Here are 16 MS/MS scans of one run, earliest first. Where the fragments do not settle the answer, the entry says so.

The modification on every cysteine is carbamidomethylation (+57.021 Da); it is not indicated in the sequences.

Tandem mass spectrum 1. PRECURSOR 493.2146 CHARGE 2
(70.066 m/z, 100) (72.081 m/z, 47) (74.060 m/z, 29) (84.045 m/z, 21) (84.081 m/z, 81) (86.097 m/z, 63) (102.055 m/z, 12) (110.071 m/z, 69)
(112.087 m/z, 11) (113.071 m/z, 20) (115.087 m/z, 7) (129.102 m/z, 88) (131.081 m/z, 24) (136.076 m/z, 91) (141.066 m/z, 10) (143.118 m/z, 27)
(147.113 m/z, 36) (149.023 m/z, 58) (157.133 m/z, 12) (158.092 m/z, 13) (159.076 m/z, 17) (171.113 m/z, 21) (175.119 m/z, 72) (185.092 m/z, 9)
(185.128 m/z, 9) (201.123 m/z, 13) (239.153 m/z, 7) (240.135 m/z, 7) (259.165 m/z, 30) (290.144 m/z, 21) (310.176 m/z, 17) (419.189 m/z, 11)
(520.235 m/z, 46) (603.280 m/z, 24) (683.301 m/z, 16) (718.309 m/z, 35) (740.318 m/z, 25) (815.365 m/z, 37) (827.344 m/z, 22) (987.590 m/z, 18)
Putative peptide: GTSGYTEDR 0.99
Bond coverage: 7 of 8 | Protein: Rab GTPase domain-containing protein (A0A3Q0KDD7) | Species: Schistosoma mansoni | Stretches of unproven order: G1-T2
Explained peaks: 136.076 [imm(Y)]; 175.119 [y1]; 520.235 [y4]; 74.060 [imm(T)]; 740.318 [y6]; 131.081 [a2]; 827.344 [y7]; 290.144 [y2]; 84.045 [imm(E-H2O)]; 159.076 [b2]; 683.301 [y5]; 158.092 [y1-NH3]; 102.055 [imm(E)]; 419.189 [y3]; 112.087 [imm(R-NH3)]; 141.066 [b2-H2O]

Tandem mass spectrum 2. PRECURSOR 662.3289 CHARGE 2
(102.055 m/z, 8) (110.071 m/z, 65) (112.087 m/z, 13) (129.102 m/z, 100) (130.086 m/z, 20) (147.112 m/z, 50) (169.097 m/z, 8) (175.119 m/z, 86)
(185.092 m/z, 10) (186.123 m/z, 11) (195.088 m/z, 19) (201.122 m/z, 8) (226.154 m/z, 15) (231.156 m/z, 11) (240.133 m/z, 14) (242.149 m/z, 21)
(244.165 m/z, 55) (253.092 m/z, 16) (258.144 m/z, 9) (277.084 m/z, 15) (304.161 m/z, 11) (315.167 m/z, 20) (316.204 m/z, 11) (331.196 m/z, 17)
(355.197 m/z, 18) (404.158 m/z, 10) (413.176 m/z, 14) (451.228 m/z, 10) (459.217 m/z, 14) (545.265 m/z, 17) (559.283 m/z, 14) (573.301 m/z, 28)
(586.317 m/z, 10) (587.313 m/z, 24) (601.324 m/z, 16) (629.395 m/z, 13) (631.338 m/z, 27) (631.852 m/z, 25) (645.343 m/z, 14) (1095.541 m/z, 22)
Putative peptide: LDHDNKIDEPK 0.90
Bond coverage: 4 of 10 | Protein: ethanolamine kinase (A0A3Q0KCM7) | Species: Schistosoma mansoni | Stretches of unproven order: L1-D2, H3-K6, I7-E9
Explained peaks: 129.102 [y1-H2O]; 110.071 [imm(H)]; 244.165 [y2]; 147.112 [y1]; 1095.541 [y9]; 130.086 [y1-NH3]; 355.197 [y3-H2O]; 601.324 [y5]; 226.154 [y2-H2O]; 201.122 [a2]; 102.055 [imm(E)]

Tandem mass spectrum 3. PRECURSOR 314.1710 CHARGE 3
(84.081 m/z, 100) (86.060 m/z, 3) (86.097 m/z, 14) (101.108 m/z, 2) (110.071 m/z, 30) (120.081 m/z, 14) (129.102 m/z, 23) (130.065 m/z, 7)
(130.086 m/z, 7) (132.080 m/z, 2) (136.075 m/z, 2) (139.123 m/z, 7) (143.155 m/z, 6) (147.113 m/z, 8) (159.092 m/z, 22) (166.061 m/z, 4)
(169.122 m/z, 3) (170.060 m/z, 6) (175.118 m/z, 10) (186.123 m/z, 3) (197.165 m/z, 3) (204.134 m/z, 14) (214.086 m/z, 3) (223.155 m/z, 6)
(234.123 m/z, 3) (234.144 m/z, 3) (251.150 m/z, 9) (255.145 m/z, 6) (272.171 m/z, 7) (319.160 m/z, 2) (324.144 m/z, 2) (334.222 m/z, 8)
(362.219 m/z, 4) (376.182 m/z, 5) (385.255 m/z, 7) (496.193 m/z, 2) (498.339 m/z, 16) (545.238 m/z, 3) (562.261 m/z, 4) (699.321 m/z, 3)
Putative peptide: KLHWGDGK 0.99
Bond coverage: 6 of 7 | Protein: Cytochrome c oxidase subunit 6A1, mitochondrial (G4VFB1) | Species: Schistosoma mansoni | Stretches of unproven order: K1-L2
Explained peaks: 84.081 [imm(K-NH3)]; 110.071 [imm(H)]; 129.102 [y1-H2O]; 159.092 [imm(W)]; 204.134 [y2]; 86.097 [imm(L/I)]; 147.113 [y1]; 130.086 [y1-NH3]; 376.182 [y4]; 362.219 [b3-NH3]; 562.261 [y5]; 699.321 [y6]; 186.123 [y2-H2O]; 545.238 [y5-NH3]; 496.193 [int. HWGD]; 101.108 [a1]; 319.160 [y3]

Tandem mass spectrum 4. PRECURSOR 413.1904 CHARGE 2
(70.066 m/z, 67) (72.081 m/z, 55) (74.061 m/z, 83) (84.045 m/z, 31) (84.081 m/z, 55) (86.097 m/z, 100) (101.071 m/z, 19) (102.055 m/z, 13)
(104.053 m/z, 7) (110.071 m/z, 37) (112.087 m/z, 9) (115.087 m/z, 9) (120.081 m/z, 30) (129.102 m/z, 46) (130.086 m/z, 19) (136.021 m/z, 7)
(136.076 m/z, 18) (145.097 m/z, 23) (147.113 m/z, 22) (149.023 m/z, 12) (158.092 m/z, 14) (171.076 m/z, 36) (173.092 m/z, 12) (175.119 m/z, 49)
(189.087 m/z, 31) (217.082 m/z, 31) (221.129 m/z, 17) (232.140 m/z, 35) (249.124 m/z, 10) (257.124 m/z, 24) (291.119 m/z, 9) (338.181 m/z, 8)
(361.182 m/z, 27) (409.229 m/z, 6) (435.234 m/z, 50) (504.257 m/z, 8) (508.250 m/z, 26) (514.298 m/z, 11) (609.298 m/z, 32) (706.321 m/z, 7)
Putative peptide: TDTFEGR 0.99
Bond coverage: 5 of 6 | Protein: Putative aquaporin-3 (G4V740) | Species: Schistosoma mansoni | Stretches of unproven order: T1-D2
Explained peaks: 74.061 [a1]; 175.119 [y1]; 232.140 [y2]; 609.298 [y5]; 217.082 [b2]; 84.045 [imm(E-H2O)]; 189.087 [a2]; 120.081 [imm(F)]; 361.182 [y3]; 508.250 [y4]; 158.092 [y1-NH3]; 102.055 [imm(E)]; 112.087 [imm(R-NH3)]

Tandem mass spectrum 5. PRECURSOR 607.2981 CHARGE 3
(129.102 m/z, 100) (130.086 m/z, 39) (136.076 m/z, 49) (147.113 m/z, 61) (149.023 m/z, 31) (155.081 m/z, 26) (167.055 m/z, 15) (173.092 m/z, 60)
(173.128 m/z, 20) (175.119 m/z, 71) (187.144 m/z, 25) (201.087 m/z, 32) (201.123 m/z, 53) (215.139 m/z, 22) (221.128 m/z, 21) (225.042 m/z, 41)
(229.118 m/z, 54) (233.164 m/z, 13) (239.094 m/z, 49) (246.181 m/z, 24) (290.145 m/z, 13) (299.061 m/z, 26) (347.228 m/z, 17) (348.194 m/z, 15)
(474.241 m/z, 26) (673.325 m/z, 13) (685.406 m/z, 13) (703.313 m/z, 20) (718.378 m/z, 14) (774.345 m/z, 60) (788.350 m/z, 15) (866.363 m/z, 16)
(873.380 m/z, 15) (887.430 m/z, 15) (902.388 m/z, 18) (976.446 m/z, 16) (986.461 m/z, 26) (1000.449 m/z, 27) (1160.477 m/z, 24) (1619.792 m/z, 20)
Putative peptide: AETSNRVDDNEETIVK 0.90
Bond coverage: 4 of 15 | Stretches of unproven order: A1-E2, T3-D8, D9-I14
Explained peaks: 129.102 [y1-H2O]; 147.113 [y1]; 173.092 [a2]; 130.086 [y1-NH3]; 201.087 [b2]; 474.241 [y8^2+]; 246.181 [y2]; 1619.792 [y14]

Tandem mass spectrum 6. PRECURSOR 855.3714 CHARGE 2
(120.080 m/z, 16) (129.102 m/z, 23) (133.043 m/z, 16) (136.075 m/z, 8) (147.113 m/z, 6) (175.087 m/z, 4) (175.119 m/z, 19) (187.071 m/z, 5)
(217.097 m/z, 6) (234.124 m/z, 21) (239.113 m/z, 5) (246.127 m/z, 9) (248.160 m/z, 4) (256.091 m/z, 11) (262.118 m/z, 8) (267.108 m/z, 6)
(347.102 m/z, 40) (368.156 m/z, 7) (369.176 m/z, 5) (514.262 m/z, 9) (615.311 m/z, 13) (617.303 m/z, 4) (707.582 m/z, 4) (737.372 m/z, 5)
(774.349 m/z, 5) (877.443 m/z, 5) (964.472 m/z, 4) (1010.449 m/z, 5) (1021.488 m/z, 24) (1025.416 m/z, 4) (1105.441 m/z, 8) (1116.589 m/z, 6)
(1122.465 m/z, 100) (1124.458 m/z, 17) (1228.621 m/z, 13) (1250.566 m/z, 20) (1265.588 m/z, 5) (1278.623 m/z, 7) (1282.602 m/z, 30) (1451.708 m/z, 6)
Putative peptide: GECIKPNTCICSDR 0.90
Bond coverage: 6 of 13 | Protein: Fibrillin-2-like (A0A3Q0KBG5) | Species: Schistosoma mansoni | Stretches of unproven order: G1-E2, N7-D13
Explained peaks: 1122.465 [y9]; 347.102 [b3]; 1250.566 [y10]; 175.119 [y1]; 133.043 [imm(C(cam))]; 1105.441 [y9-NH3]; 187.071 [b2]; 1025.416 [y8]

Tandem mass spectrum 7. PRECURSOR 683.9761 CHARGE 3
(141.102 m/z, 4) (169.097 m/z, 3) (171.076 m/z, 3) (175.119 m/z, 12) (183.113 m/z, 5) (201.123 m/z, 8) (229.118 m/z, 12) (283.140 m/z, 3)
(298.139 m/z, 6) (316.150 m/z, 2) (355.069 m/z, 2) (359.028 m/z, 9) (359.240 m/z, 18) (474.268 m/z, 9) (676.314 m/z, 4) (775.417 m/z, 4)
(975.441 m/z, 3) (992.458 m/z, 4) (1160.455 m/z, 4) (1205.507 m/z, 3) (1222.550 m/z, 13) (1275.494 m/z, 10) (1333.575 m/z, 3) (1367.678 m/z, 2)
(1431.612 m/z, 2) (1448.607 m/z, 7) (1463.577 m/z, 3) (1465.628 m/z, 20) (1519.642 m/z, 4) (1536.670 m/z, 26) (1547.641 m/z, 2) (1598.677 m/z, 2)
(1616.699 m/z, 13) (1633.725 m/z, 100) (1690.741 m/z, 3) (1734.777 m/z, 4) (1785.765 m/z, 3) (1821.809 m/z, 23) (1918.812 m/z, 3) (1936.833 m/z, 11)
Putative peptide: LDSTPANETECSRDDALR 0.99
Bond coverage: 11 of 17 | Stretches of unproven order: N7-E8, T9-E10, C11-D14, A16-L17
Explained peaks: 1633.725 [y14]; 1536.670 [y13]; 1821.809 [y16]; 1465.628 [y12]; 359.240 [y3]; 1616.699 [y14-NH3]; 1222.550 [y10]; 229.118 [b2]; 175.119 [y1]; 1936.833 [y17]; 474.268 [y4]; 201.123 [a2]; 1448.607 [y12-NH3]; 298.139 [b3-H2O]; 992.458 [y8]; 1519.642 [y13-NH3]; 1734.777 [y15]; 141.102 [int. PA-CO]; 169.097 [int. PA]; 1333.575 [y11-H2O]; 1918.812 [y17-H2O]; 283.140 [int. PAN]; 975.441 [y8-NH3]; 316.150 [b3]

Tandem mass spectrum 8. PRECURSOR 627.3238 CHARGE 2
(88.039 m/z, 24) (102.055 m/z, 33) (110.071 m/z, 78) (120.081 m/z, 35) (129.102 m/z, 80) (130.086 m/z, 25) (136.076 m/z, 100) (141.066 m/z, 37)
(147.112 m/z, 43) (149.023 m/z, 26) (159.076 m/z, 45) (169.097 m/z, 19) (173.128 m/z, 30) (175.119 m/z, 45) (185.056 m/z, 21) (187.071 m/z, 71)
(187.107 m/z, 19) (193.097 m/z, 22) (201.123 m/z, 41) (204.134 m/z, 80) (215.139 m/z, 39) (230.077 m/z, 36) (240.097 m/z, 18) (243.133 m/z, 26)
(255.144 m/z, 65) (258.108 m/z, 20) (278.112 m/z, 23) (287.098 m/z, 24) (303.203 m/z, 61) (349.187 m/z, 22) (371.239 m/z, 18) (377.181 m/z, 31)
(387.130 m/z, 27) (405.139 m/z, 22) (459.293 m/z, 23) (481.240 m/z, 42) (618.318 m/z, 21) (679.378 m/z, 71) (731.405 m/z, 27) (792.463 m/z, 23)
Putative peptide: ADSSTIGYGVVGK 0.99
Bond coverage: 7 of 12 | Protein: Elongation factor Tu (G4V780) | Species: Schistosoma mansoni | Stretches of unproven order: A1-D2, S3-T5, G7-Y8, G9-V10
Explained peaks: 136.076 [imm(Y)]; 204.134 [y2]; 129.102 [y1-H2O]; 187.071 [b2]; 679.378 [y7]; 303.203 [y3]; 159.076 [a2]; 147.112 [y1]; 377.181 [int. GYGV]; 130.086 [y1-NH3]; 88.039 [imm(D)]; 792.463 [y8]; 459.293 [y5]; 278.112 [int. GYG]; 618.318 [prec-H2O^2+]; 187.107 [y2-NH3]

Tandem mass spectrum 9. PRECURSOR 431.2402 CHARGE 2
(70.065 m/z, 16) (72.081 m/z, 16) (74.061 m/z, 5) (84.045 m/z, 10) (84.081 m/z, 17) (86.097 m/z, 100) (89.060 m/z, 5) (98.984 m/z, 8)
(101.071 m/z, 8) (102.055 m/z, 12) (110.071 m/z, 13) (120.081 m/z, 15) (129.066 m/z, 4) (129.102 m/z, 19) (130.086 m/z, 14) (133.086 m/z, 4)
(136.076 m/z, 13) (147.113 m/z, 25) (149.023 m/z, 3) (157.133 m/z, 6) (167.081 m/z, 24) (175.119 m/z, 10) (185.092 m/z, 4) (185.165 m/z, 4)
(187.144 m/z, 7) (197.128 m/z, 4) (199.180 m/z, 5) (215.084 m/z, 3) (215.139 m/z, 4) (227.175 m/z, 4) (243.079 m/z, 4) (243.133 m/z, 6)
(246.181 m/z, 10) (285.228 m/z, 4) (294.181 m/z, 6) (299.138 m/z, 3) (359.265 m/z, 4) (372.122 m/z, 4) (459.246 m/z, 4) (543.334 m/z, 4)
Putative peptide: EMELLVK 0.95
Bond coverage: 3 of 6 | Protein: dihydropyrimidinase (G4VES1) | Species: Schistosoma mansoni | Stretches of unproven order: E1-L4
Explained peaks: 86.097 [imm(L/I)]; 147.113 [y1]; 129.102 [y1-H2O]; 84.081 [imm(K-NH3)]; 72.081 [imm(V)]; 130.086 [y1-NH3]; 102.055 [a1]; 246.181 [y2]; 84.045 [imm(E-H2O)]; 243.133 [int. EL]; 199.180 [int. LL-CO]; 359.265 [y3]; 215.139 [int. EL-CO]; 227.175 [int. LL]; 243.079 [b2-H2O]; 372.122 [b3-H2O]

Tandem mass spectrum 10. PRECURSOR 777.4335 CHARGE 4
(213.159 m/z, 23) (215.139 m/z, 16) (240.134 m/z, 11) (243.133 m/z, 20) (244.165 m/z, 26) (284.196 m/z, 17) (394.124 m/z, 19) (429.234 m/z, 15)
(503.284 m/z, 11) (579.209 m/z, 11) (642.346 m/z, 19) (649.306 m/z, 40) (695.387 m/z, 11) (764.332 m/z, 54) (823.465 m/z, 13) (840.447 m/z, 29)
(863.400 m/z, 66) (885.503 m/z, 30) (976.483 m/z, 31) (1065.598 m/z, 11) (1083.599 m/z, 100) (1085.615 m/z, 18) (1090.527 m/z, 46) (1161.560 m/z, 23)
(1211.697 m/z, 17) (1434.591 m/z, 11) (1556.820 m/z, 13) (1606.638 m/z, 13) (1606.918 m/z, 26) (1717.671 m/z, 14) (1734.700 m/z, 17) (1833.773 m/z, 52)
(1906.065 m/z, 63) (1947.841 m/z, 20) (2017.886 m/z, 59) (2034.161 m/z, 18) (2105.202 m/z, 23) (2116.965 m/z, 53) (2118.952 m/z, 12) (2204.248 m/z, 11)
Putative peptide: AVIESFNAAVAKPTTPVAQKPTPSVETKPK 0.90
Bond coverage: 10 of 29 | Stretches of unproven order: A1-I3, E4-A9, P13-T15, P16-Q19, P21-T22, P23-K28, P29-K30
Explained peaks: 1083.599 [y10]; 1906.065 [y18]; 885.503 [y8]; 840.447 [b17-NH3^2+]; 244.165 [y2]; 1606.918 [y15]; 2105.202 [y20]; 642.346 [int. PSVETK]; 2034.161 [y19]; 1211.697 [y11]; 284.196 [b3]; 429.234 [int. VIES]; 2204.248 [y21]; 1065.598 [y10-H2O]

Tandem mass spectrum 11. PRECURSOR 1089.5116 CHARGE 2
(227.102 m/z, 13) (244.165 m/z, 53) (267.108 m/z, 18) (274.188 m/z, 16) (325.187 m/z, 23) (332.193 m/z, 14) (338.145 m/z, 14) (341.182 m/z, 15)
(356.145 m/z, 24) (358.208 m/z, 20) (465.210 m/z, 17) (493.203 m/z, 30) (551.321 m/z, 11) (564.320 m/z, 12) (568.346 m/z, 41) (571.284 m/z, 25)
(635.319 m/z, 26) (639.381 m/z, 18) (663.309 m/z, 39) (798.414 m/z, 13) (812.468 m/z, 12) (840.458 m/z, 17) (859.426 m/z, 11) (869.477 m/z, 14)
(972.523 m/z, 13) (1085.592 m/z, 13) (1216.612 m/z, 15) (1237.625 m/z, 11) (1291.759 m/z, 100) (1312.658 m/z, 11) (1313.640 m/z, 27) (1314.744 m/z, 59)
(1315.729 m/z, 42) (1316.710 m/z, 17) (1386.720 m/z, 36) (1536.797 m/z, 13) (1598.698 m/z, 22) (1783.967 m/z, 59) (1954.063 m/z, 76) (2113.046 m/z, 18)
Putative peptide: RLEGDIGVM(ox)QADMDDAINAK 0.45; or RLEGDIGVMQADM(ox)DDAINAK 0.15
Explained peaks, taking the likeliest candidate: 571.284 [b5]; 840.458 [b8]; 332.193 [y3]; 812.468 [a8]; 1237.625 [b12-CH4SO]

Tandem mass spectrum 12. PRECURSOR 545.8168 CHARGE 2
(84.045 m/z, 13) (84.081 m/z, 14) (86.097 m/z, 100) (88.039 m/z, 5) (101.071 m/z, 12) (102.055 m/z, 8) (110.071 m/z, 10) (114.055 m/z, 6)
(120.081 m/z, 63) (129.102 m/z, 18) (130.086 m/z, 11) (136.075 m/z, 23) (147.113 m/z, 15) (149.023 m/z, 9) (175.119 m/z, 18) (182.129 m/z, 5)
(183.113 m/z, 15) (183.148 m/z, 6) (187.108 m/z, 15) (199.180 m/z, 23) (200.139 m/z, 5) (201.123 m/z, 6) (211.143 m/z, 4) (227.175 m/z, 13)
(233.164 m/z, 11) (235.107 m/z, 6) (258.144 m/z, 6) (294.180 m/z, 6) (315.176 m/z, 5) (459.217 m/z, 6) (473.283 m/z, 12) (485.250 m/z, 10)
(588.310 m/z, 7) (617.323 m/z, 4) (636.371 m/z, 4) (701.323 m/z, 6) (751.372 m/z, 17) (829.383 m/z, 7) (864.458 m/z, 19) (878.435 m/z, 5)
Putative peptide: ILIYDQLGR 0.99
Bond coverage: 5 of 8 | Protein: Sly1-related (A0A3Q0KII1) | Species: Schistosoma mansoni | Stretches of unproven order: Q6-G8
Explained peaks: 86.097 [imm(L/I)]; 136.075 [imm(Y)]; 199.180 [a2]; 864.458 [y7]; 175.119 [y1]; 751.372 [y6]; 227.175 [b2]; 84.045 [imm(Q-NH3)]; 473.283 [y4]; 101.071 [imm(Q)]; 588.310 [y5]; 88.039 [imm(D)]

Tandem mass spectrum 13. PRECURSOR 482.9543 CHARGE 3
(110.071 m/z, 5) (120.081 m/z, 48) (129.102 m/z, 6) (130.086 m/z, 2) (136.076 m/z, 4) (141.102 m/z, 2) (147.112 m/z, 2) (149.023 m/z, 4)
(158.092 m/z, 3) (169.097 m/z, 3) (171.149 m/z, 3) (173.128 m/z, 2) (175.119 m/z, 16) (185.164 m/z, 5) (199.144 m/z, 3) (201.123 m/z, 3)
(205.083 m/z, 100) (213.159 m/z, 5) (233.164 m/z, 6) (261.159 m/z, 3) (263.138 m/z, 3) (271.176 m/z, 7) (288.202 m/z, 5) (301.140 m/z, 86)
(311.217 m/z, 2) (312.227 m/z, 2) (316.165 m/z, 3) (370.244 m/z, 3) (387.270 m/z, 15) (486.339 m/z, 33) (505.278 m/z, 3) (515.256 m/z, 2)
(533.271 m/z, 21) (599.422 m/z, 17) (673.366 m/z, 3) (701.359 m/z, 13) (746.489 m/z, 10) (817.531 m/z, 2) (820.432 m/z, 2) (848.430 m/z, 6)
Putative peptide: KAEGFPAFIVVLR 0.99
Bond coverage: 8 of 12 | Stretches of unproven order: K1-F5
Explained peaks: 120.081 [imm(F)]; 486.339 [y4]; 533.271 [b5]; 599.422 [y5]; 175.119 [y1]; 387.270 [y3]; 701.359 [b7]; 746.489 [y6]; 271.176 [y2-NH3]; 848.430 [b8]; 233.164 [int. FI-CO]; 288.202 [y2]; 185.164 [int. IV-CO]; 213.159 [int. IV]; 158.092 [y1-NH3]; 673.366 [a7]; 261.159 [int. FI]; 505.278 [a5]; 169.097 [int. PA]; 199.144 [int. VV]; 316.165 [int. FPA]; 171.149 [int. VV-CO]; 370.244 [y3-NH3]; 515.256 [b5-H2O]; 141.102 [int. PA-CO]; 817.531 [y7]; 820.432 [a8]; 312.227 [int. IVV]

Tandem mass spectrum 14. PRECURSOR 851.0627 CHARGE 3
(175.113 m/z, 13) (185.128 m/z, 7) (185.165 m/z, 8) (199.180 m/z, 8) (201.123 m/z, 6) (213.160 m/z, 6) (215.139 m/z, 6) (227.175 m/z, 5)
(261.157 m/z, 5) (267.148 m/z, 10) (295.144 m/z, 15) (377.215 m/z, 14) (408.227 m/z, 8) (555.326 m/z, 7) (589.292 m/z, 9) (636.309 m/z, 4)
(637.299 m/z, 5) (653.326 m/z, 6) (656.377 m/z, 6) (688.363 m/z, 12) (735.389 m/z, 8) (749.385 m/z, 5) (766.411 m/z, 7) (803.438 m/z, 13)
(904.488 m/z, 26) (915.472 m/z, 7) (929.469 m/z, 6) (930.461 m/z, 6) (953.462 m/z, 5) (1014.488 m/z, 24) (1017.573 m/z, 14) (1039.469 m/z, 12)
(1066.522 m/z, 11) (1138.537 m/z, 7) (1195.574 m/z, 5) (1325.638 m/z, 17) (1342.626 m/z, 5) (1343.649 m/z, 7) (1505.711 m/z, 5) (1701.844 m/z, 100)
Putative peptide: ALITEM(ox)QDQYFEHYLSEVYR 0.90
Bond coverage: 8 of 19 | Stretches of unproven order: A1-L2, I3-Q9, S16-R20
Explained peaks: 1325.638 [y10-NH3]; 1066.522 [y8]; 589.292 [y9-H2O^2+]; 766.411 [y6]; 185.128 [b2]; 929.469 [y7]; 653.326 [y5]; 1195.574 [y9]; 1505.711 [y11]; 749.385 [y6-NH3]; 1342.626 [y10]; 636.309 [y5-NH3]

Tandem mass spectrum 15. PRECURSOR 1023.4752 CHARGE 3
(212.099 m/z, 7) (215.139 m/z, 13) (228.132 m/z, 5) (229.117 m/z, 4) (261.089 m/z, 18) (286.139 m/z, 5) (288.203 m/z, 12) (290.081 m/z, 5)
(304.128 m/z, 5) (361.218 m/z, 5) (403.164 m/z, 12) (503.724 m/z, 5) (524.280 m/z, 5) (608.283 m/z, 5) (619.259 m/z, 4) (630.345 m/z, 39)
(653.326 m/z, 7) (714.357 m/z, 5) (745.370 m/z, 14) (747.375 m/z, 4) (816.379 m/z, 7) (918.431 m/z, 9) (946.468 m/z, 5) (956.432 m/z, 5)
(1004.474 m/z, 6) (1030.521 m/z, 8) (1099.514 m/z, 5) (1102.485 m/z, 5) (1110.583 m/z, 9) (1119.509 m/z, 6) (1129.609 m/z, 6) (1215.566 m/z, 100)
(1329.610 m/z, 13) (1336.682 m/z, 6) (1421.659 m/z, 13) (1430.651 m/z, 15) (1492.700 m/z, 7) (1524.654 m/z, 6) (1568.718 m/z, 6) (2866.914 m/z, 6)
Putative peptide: MELGEYSLTVLCELTNPNSTYEYSVR 0.90
Bond coverage: 9 of 25 | Protein: ZP domain-containing protein (A0A5K4EZT2) | Species: Schistosoma mansoni | Stretches of unproven order: M1-E2, L3-L14, P17-N18, S19-T20, S24-R26
Explained peaks: 1215.566 [y10]; 261.089 [b2]; 1430.651 [y12]; 1329.610 [y11]; 215.139 [int. LT]; 403.164 [int. LCE]; 653.326 [y5]; 816.379 [y6]; 1004.474 [y8]; 608.283 [y10^2+]; 524.280 [y4]; 361.218 [y3]; 290.081 [int. CE]

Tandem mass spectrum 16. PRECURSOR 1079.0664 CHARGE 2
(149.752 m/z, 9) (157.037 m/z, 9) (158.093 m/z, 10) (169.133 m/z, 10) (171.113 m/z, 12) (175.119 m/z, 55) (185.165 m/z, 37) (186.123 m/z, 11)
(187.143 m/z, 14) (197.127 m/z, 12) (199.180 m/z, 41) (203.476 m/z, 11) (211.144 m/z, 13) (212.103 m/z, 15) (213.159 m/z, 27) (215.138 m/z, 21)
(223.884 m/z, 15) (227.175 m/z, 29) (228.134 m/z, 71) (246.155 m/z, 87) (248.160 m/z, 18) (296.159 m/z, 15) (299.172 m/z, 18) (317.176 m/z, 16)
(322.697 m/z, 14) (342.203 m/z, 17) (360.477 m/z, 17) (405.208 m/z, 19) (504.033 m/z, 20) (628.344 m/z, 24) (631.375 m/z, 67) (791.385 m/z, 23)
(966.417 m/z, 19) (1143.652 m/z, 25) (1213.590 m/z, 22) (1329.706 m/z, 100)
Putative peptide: IVEMNQLWGQLVDLITER 0.90
Bond coverage: 6 of 17 | Protein: Spectrin beta chain (A0A3Q0KNV9) | Species: Schistosoma mansoni | Stretches of unproven order: I1-V2, M4-L7, W8-D13, T16-E17
Explained peaks: 1329.706 [y11]; 631.375 [y5]; 175.119 [y1]; 185.165 [a2]; 213.159 [b2]; 405.208 [y3]; 299.172 [int. GQL]; 342.203 [b3]; 158.093 [y1-NH3]

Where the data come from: organism=Schistosoma mansoni. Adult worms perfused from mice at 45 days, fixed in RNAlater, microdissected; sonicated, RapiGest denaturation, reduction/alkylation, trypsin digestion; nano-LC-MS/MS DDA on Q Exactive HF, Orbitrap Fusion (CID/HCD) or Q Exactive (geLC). Conditions of this sample: material: male head; time: adult, 45 days after mouse infection; sex: male. The digesting enzyme was trypsin.